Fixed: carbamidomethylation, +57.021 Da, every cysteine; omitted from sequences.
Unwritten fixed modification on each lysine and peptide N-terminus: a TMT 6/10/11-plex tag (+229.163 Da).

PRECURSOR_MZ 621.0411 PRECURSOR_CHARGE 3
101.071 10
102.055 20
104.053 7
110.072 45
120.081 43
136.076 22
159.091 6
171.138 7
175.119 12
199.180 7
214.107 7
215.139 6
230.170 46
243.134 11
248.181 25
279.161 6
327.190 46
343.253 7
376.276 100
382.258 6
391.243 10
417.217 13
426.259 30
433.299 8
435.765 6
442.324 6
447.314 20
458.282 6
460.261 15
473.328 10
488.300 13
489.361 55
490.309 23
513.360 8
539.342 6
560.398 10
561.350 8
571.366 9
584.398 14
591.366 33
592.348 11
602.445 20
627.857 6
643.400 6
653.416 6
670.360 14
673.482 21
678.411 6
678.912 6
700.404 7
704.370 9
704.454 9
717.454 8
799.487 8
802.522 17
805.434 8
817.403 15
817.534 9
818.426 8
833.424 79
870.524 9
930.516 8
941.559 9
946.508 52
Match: ETPFELIEALLK - very strong, 99%
Molecular formula: C82[13C]8H147N15[15N]2O24 | Calculated monoisotopic mass: 1860.1014 Da | Mass error: +0.0 ppm | Bond coverage: 8 of 11 | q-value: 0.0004 | From protein: ATP-dependent RNA helicase A (DHX9, Q08211) | Protein's organism: Homo sapiens | Observed mass: 1860.101 Da | Residues whose order the peaks leave open: E1-T2, P3-E5
Fragment assignments: y1+ at 376.28; y2+ at 489.36; y3+ at 602.45; y4+ at 673.48; y5+ at 802.52; b2+ at 460.26; b5+ at 833.42; b6+ at 946.51; a5+ at 805.43; imm. E at 102.06; imm. F at 120.08; intact tag at 230.17

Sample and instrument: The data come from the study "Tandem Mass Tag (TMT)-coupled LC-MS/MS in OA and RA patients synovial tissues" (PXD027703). This sample is of Homo sapiens origin. Quantitative proteomics comparing synovial tissue from rheumatoid arthritis and osteoarthritis patients undergoing joint replacement. Patient samples were pooled into three groups per disease, TMT-labelled, combined into one multiplex and fractionated by high pH reversed phase; each run is one fraction of the mixed sample. Recorded for this sample: run type: fraction series; material: synovial tissue; mixed groups: rheumatoid arthritis pools and osteoarthritis pools; extract: high pH reversed-phase peptide fraction. The proteins underwent trypsin digestion. How were the spectra acquired? On Q Exactive, using HCD.